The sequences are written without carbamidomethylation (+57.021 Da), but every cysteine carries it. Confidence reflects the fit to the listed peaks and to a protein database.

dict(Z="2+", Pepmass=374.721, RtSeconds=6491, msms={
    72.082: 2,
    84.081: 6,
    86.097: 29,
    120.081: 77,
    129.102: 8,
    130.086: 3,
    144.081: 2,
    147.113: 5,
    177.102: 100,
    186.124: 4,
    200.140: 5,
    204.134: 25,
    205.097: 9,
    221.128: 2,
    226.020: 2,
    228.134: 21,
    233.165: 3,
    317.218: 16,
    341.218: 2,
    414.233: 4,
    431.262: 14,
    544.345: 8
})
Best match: GFLNIGK
Posterior probability: 0.99
Other candidates: none in contention
Modifications: none | Chemical formula: C35H57N9O9 | Calculated mass: 747.4279 Da | Backbone bonds with an ion: 5 of 6 | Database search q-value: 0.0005 | Precursor neutral mass: 747.427 Da
Peak labels:
imm(K-17)	84.08
imm(L/I)	86.10
imm(F)	120.08
y1-18	129.10
y1-17	130.09
y1	147.11
a2	177.10
y2-18	186.12
internal LN-28	200.14
y2	204.13
b2	205.10
internal LN	228.13
y3	317.22
internal LNI	341.22
y4-17	414.23
y4	431.26
y5	544.35

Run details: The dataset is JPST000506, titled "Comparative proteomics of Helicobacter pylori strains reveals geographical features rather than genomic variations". Conditions of this sample: organism: Helicobacter pylori. For digestion, trypsin was used.